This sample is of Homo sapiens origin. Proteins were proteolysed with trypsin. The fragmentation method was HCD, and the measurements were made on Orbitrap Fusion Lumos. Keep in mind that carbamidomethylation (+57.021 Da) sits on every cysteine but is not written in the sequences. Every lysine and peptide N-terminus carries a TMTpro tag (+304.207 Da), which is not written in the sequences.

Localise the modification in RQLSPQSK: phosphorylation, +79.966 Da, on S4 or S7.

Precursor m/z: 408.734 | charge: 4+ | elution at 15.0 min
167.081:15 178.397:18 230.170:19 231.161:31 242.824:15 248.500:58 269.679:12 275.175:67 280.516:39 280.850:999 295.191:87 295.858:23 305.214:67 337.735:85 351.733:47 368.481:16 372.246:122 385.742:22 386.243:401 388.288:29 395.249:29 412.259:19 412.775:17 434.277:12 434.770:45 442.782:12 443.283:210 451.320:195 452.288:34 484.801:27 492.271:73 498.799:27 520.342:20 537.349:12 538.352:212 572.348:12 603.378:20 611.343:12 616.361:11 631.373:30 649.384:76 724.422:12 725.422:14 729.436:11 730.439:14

A fit to y(2) 2+ at 269.679 and y(2) at 538.352 is obtained with S4 and not with S7. The modification is placed on S4, which gives RQLS(ph)PQSK.

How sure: 99%
Matched peaks: 451.320 -> y(1), 538.352 -> y(2), 269.679 -> y(2) 2+, 231.161 -> b(1) 2+, 295.191 -> b(2) 2+, 351.733 -> b(3) 2+, 520.342 -> y(2)-H2O, 649.384 -> y(3)-NH3, 572.348 -> b(2)-NH3, 386.243 -> b(4)-H3PO4 2+, 434.770 -> b(5)-H3PO4 2+, 498.799 -> b(6)-H3PO4 2+, 305.214 -> cleaved tag